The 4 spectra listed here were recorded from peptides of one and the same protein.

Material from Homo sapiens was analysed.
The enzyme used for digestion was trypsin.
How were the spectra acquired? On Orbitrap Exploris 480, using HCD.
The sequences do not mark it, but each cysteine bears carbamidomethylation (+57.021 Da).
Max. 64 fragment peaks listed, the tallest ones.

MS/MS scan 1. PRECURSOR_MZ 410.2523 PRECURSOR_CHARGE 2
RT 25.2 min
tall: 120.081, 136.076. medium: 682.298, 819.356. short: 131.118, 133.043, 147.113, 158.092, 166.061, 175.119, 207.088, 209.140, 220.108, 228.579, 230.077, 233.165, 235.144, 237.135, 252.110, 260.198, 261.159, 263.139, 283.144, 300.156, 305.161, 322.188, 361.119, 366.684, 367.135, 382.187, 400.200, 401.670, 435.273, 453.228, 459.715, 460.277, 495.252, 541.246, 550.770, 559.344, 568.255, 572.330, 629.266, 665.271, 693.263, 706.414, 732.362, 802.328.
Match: IFVAELK
Estimated confidence: 95%
Ions assigned:
Imm-F 120.08
y1 147.11
a2 233.17
y2 260.20
b2 261.16
int. VAE 300.16
y4 460.28
y5 559.34
y6 706.41
Looks chimeric with: FYVHNDMFR/3 at m/z 410.19, with y1 175.12, y2 322.19, y3 453.23, y4 568.26, y5 682.30, y6 819.36

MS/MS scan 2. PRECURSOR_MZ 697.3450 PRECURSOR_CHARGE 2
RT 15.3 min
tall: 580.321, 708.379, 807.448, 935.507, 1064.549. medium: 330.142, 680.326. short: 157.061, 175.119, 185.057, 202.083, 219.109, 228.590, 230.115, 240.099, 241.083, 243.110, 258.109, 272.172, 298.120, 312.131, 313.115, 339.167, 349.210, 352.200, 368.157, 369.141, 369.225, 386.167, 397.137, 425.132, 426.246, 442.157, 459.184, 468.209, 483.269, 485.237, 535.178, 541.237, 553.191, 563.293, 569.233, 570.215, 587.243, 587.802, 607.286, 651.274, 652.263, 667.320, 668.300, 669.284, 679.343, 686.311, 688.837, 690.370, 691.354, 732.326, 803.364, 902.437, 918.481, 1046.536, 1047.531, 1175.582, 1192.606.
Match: SNQEQVQPGGPPR
Estimated confidence: 99%
Ions assigned:
y1 175.12
b2-17 185.06
b2 202.08
int. QE-28 230.12
int. QE-18 240.10
int. NQ 243.11
int. QE 258.11
y2 272.17
b3-18 312.13
b3-17 313.12
b3 330.14
y3-17 352.20
int. QEQ-18 368.16
y3 369.23
int. QEQ 386.17
y4 426.25
b4-17 442.16
b4 459.18
y5 483.27
int. QEQV 485.24
y6-17 563.29
b5-18 569.23
b5-17 570.22
y6 580.32
b5 587.24
y11-18^2 587.80
b6-18 668.30
b6-17 669.28
b6 686.31
precursor-17^2 688.84
y7-17 691.35
y7 708.38
y8 807.45
y9-17 918.48
y9 935.51
y10-18 1046.54
y10-17 1047.53
y10 1064.55
y11-17 1175.58
y11 1192.61

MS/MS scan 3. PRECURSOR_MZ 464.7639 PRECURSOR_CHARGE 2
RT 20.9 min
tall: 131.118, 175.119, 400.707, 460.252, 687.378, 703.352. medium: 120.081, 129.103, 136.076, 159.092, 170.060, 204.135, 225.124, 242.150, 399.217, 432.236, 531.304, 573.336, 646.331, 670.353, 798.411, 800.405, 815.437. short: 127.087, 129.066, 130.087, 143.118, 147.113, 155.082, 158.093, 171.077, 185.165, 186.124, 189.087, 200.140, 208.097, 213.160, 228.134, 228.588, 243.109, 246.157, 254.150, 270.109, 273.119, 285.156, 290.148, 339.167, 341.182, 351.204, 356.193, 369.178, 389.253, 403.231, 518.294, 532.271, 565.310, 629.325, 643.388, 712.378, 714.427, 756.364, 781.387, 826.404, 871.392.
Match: LQNLGLDR
Estimated confidence: 99%
Ions assigned:
y1-17 158.09
y1 175.12
int. NL-28 200.14
b2-17 225.12
int. NL 228.13
b2 242.15
int. QN 243.11
y2-17 273.12
int. NLG 285.16
y2 290.15
b3-17 339.17
b3 356.19
y7-18^2 399.22
y3 403.23
y4 460.25
y5 573.34
y6-17 670.35
y6 687.38
y7-17 798.41
y7 815.44

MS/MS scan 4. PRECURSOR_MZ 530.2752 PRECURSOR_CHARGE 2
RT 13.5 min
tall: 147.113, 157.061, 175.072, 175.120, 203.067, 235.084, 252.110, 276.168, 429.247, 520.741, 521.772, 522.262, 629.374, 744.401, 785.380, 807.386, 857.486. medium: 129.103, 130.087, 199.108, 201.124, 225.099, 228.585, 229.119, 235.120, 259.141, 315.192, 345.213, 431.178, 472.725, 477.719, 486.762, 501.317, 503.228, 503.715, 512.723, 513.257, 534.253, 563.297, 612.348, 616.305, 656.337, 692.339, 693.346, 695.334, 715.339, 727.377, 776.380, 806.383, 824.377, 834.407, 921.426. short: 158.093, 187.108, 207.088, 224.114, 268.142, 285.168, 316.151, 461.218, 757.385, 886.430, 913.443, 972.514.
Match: SDLDQRPTK
Estimated confidence: 99%
Ions assigned:
y1-18 129.10
y1-17 130.09
y1 147.11
a2 175.07
int. PT 199.11
int. DL-28 201.12
b2 203.07
int. DL 229.12
int. QR 285.17
y5^2 315.19
b3 316.15
y3 345.21
y7^2 429.25
b4 431.18
y8^2 486.76
y4 501.32
y5-17 612.35
y5 629.37
b6 715.34
y6-17 727.38
y6 744.40
y7 857.49
b8 913.44
y8 972.51

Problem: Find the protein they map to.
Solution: 3'-5' exoribonuclease HELZ2 (HELZ2, Q9BYK8).